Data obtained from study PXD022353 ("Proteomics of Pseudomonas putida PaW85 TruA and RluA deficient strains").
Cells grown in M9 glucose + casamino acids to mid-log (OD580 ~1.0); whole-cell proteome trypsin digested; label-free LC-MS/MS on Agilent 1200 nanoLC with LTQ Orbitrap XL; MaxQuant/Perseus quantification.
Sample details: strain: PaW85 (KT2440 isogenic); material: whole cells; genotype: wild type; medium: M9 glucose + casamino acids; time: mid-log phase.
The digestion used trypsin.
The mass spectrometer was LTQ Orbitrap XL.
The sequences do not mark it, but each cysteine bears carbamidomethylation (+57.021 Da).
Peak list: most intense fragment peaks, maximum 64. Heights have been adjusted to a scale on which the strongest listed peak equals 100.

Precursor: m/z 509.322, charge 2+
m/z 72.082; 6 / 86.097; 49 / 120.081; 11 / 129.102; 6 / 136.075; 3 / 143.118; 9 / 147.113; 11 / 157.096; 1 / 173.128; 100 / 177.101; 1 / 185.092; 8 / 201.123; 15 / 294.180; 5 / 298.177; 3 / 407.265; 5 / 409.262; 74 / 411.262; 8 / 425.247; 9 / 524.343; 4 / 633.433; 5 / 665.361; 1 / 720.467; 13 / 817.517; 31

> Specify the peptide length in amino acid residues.
Residues: 9.

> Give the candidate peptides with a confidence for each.
SIPSLLLFK (prob. 0.85) / SIPSLILFK (prob. 0.15)
The I/L forms fit the peaks equally well.

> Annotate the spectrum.
173.13 [a2]; 409.26 [y7^2]; 86.10 [imm(L/I)]; 817.52 [y7]; 201.12 [b2]; 720.47 [y6]; 147.11 [y1]; 120.08 [imm(F)]; 185.09 [PS internal]; 411.26 [IPSL internal]; 129.10 [y1-18]; 294.18 [y2]; 407.27 [y3]; 633.43 [y5]; 524.34 [PSLLL internal]; 298.18 [b3]; 157.10 [PS-28 internal]

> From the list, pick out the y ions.
y1, y2, y3, y5, y6 and y7.

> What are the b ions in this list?
b2 and b3.

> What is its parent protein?
Thioredoxin 2 (trxC, Q88CW1), residues 110 to 118.